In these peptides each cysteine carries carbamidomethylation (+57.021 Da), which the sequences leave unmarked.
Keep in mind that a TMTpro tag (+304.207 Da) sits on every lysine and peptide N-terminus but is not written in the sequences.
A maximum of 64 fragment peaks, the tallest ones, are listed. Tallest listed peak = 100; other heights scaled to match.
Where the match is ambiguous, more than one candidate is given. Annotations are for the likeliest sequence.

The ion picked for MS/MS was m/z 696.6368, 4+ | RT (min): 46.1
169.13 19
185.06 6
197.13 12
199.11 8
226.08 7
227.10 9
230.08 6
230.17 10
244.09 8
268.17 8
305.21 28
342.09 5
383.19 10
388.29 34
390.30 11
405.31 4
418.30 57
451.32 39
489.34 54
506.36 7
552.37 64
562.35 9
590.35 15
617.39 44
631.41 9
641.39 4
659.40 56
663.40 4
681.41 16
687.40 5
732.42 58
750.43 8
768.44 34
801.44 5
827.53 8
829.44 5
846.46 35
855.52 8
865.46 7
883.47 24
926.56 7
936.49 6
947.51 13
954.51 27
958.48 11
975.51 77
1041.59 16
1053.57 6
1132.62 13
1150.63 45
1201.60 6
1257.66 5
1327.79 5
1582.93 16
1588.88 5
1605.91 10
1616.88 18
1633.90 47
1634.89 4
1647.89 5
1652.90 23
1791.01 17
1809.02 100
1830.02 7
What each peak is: y1 451.32, y2 552.37, y3 681.41, y4 768.44, y5 883.47, y6 954.51, y7 1053.57, y8 1150.63, y9 1582.93, y11 1809.02, b1 418.30, b2 489.34, b3 617.39, b4 732.42, b5 846.46, b6 975.51, b8 1201.60, b9 1633.90, b11 1830.02, y3-18 663.40, y4-18 750.43, y5-18 865.46, y6-18 936.49, y8-18 1132.62, y11-18 1791.01, b5-17 829.44, b6-17 958.48, b9-17 1616.88, a1 390.30, a6 947.51, a9 1605.91, int(PV-28) 169.13, int(PV) 197.13, int(EP-28) 199.11, int(EP) 227.10, int(DN) 230.08, int(QD) 244.09, int(PVA) 268.17, int(PVAD) 383.19, int(EK) 562.35, int(PEK-18) 641.39, int(PEK) 659.40, int(PEKPV) 855.52, int(PEKPVA) 926.56, whole tag 305.21
Match: IAQDNEPEKPVADSETK, probability 99%
Modified residues: only the fixed ones | Molecular formula: C102[13C]21H202N24[15N]6O41 | Precursor error: +0.4 ppm

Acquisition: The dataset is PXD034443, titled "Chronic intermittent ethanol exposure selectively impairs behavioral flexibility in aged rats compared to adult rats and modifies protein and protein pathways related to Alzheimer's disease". Taxonomy: Rattus norvegicus. Recorded for this sample: material: hippocampus; time: young adult (8 weeks old at start); tmt mix: ethanol gavage and water gavage rats; fraction: 18. Digestion: trypsin. MS used: Q Exactive HF.